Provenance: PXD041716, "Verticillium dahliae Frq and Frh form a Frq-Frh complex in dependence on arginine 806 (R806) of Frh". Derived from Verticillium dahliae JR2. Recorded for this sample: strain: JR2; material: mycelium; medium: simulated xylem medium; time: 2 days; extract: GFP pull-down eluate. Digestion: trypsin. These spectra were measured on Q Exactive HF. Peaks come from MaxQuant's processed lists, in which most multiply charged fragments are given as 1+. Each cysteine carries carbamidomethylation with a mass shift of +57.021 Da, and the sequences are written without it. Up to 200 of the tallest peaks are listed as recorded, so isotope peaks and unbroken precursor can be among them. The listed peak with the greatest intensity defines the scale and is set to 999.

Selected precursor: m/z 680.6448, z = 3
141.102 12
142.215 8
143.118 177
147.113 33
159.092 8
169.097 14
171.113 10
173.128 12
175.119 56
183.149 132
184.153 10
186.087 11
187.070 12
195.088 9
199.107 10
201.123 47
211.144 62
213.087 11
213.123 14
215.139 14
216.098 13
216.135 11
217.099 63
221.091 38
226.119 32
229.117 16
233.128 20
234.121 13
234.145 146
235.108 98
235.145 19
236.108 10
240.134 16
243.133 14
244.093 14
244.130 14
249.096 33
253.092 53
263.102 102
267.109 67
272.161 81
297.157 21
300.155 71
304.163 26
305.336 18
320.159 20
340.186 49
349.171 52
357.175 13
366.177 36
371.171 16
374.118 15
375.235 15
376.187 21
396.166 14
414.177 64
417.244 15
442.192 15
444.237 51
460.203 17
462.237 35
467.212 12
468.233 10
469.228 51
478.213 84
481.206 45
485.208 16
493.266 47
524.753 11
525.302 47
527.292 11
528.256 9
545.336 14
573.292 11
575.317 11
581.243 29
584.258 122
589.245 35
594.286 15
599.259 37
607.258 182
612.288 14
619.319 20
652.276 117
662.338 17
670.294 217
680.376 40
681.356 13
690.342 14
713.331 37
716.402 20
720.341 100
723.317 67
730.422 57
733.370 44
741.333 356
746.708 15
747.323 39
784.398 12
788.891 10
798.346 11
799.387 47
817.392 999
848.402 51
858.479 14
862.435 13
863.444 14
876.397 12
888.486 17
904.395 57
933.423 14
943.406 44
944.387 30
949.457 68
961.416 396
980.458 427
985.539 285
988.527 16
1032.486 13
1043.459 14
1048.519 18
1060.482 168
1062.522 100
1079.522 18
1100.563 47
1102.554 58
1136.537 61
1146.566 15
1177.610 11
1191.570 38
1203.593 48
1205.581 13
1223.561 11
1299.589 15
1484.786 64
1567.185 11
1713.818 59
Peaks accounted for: 817.392 = y7 | 980.458 = y8 | 961.416 = b9 | 741.333 = b7 | 670.294 = b6 | 607.258 = y5 | 1060.482 = b10 | 234.145 = y2 | 183.149 = int. PI-CO | 584.258 = int. PIEED | 652.276 = b6-H2O | 720.341 = y6 | 235.108 = int. AY | 478.213 = y4 | 723.317 = b7-H2O | 267.109 = b2 | 414.177 = b3 | 211.144 = int. PI | 1136.537 = y10 | 904.395 = b8 | 349.171 = y3 | 469.228 = int. PIEE | 340.186 = int. PIE | 799.387 = y7-H2O | 481.206 = b9 2+ | 943.406 = b9-H2O | 221.091 = int. YG | 599.259 = b5 | 713.331 = a7 | 589.245 = y5-H2O | 249.096 = b2-H2O | 147.113 = y1 | 944.387 = b9-NH3 | 581.243 = b5-H2O | 320.159 = int. YGV | 235.145 = y2 M+1 | 1079.522 = y9 | 460.203 = y4-H2O | 485.208 = b4 | 371.171 = b7 2+ | 374.118 = int. EED | 215.139 = int. IE-CO | 933.423 = a9 | 243.133 = int. IE | 1043.459 = b10-NH3 | 396.166 = b3-H2O | 1032.486 = a10 | 876.397 = a8 | 216.135 = y2-H2O | 1223.561 = b11 | 186.087 = int. AN | 184.153 = int. PI-CO M+1
Matches: {"EHFANAAYGVYPIEEDSK": 0.90}
PTMs: none; Molecular formula: C92H130N22O31; Calculated monoisotopic mass: 2038.9272 Da; Precursor mass error: -7.2 ppm; Explained intensity: 64%; Cleavages seen: 16 of 17; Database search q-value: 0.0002; Protein's organism: Verticillium dahliae; Measured neutral mass: 2038.913 Da; Residues the ladder does not order: E1-H2